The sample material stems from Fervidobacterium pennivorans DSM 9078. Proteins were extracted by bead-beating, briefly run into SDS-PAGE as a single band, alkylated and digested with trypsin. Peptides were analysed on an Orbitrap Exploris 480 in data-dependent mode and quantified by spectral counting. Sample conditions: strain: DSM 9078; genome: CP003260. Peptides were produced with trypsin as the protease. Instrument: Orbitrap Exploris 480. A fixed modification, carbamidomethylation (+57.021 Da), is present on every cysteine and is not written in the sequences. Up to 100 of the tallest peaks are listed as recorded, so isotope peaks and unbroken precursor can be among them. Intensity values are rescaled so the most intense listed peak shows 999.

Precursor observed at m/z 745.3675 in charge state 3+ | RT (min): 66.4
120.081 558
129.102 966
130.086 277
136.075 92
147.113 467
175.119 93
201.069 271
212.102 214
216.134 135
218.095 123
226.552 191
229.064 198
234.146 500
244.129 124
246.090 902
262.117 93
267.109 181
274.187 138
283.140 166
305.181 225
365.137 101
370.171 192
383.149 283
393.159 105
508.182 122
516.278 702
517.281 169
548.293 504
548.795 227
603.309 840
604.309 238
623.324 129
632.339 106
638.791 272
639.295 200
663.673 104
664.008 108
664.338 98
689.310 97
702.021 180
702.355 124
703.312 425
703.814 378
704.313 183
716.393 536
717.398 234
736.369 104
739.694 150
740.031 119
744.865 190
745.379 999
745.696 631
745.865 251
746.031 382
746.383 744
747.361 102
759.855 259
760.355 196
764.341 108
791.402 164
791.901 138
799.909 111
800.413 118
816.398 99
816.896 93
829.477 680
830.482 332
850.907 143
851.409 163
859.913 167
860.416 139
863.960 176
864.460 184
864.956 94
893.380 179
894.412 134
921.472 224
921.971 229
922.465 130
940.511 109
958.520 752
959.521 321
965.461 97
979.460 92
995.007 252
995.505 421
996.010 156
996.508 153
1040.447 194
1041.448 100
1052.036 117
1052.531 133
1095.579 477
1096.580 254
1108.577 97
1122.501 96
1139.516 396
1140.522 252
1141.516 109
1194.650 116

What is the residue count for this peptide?
19 residues long.

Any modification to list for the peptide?
Negative.

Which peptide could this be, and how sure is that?
MNFDKQEFVHELISPNASK
Conf.: 0.99
Lower-ranked matches: none

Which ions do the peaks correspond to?
- 120.081: imm F
- 129.102: y1-H2O
- 130.086: y1-NH3
- 147.113: y1
- 212.102: int. PN
- 216.134: y2-H2O
- 218.095: a2
- 229.064: b2-NH3
- 234.146: y2
- 244.129: int. DK
- 246.090: b2
- 262.117: int. NF
- 267.109: int. HE
- 283.140: int. PNA
- 305.181: y3
- 370.171: int. SPNA
- 393.159: b3
- 508.182: b4
- 516.278: y5
- 517.281: y5 13C
- 548.293: y10²⁺
- 548.795: y10²⁺ 13C
- 603.309: y6
- 604.309: y6 13C
- 638.791: b10²⁺
- 639.295: b10²⁺ 13C
- 663.673: y17³⁺
- 664.008: y17³⁺ 13C
- 664.338: y17³⁺ 13C2
- 703.312: b11²⁺
- 703.814: b11²⁺ 13C
- 704.313: b11²⁺ 13C2
- 716.393: y7
- 717.398: y7 13C
- 739.694: prec-NH3³⁺
- 740.031: prec-NH3³⁺ 13C
- 759.855: b12²⁺
- 760.355: b12²⁺ 13C
- 764.341: b6
- 791.402: y14-NH3²⁺
- 791.901: y14-NH3²⁺ 13C
- 799.909: y14²⁺
- 800.413: y14²⁺ 13C
- 816.398: b13²⁺
- 816.896: b13²⁺ 13C
- 829.477: y8
- 830.482: y8 13C
- 850.907: b14-H2O²⁺
- 851.409: b14-H2O²⁺ 13C
- 859.913: b14²⁺
- 860.416: b14²⁺ 13C
- 863.960: y15²⁺
- 864.460: y15²⁺ 13C
- 864.956: y15²⁺ 13C2
- 893.380: b7
- 921.472: y16²⁺
- 921.971: y16²⁺ 13C
- 922.465: y16²⁺ 13C2
- 940.511: y9-H2O
- 958.520: y9
- 959.521: y9 13C
- 965.461: b16²⁺
- 995.007: y17²⁺
- 995.505: y17²⁺ 13C
- 996.010: y17²⁺ 13C2
- 996.508: y17²⁺ 13C3
- 1040.447: b8
- 1041.448: b8 13C
- 1052.036: y18²⁺
- 1052.531: y18²⁺ 13C
- 1095.579: y10
- 1096.580: y10 13C
- 1122.501: b9-NH3
- 1139.516: b9
- 1140.522: b9 13C
- 1141.516: b9 13C2
- 1194.650: y11